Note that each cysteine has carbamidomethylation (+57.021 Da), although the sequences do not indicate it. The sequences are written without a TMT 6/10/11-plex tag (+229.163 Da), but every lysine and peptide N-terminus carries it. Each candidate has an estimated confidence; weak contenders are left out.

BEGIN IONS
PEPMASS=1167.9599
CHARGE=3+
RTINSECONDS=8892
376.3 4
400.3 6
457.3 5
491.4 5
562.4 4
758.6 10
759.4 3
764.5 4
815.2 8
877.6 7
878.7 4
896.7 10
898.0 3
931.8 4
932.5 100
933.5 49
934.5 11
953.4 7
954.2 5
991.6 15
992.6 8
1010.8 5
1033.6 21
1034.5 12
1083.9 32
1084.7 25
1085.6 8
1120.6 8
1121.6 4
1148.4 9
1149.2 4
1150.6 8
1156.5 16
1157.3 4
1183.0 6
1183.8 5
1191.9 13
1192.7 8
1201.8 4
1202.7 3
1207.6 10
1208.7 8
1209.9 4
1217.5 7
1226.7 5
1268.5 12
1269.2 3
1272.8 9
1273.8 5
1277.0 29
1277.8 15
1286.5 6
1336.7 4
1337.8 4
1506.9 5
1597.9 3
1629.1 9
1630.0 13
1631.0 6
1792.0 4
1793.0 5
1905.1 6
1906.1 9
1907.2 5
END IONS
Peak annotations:
m/z 376.3: y1+
m/z 400.3: b2+
m/z 457.3: b3+
m/z 491.4: y2+
m/z 562.4: y3+
m/z 758.6: b13++
m/z 764.5: b6+
m/z 815.2: b14++
m/z 877.6: b7+
m/z 878.7: b7+ 13C
m/z 896.7: b15++
m/z 932.5: y6+
m/z 933.5: y6+ 13C
m/z 991.6: b8+
m/z 992.6: b8+ 13C
m/z 1033.6: y7+
m/z 1034.5: y7+ 13C
m/z 1083.9: b18++
m/z 1120.6: y8+
m/z 1121.6: y8+ 13C
m/z 1148.4: b19++
m/z 1191.9: b20++
m/z 1201.8: b10+
m/z 1202.7: b10+ 13C
m/z 1207.6: y9+
m/z 1208.7: y9+ 13C
m/z 1272.8: b11+
m/z 1273.8: b11+ 13C
m/z 1336.7: y10+
m/z 1337.8: y10+ 13C
m/z 1597.9: y12+
m/z 1629.1: b14+
m/z 1792.0: b15+
m/z 1793.0: b15+ 13C
m/z 1905.1: b16+
Peptide call: VAGPPILNPIANEIYLNFESSTPCLADK 0.99
Chemical formula: C153[13C]8H255N35[15N]2O47S
Error: -1.5 ppm
Matched intensity: 63%
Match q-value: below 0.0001
Protein: Cation-independent mannose-6-phosphate receptor (IGF2R, P11717)
Taxon: Homo sapiens
Measured neutral mass: 3500.858 Da
Residues the ladder does not order: V1-A2, P4-I6, P9-I10, N12-E13, N17-F18, P23-L25

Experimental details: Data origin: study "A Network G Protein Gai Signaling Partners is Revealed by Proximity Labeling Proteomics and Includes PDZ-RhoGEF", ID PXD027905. The specimen is from Homo sapiens. Digest: trypsin. Fragment spectra were generated by CID and measured on Orbitrap Fusion. Fragment tolerance: 0.5 m/z.